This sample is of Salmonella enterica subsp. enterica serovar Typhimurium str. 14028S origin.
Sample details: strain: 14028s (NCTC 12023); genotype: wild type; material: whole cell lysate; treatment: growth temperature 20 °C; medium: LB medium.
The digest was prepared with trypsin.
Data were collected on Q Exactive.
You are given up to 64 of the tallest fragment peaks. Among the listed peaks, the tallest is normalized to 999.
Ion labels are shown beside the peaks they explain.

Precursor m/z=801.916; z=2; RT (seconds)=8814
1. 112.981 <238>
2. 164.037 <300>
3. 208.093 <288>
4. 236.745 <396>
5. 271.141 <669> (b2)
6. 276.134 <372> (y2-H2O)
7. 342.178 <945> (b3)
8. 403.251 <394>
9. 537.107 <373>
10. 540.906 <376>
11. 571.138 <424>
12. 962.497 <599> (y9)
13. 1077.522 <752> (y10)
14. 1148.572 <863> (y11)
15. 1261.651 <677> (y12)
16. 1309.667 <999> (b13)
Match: (carb)-VQALADAAREAGLQF [0.40]; or anything else [0.60]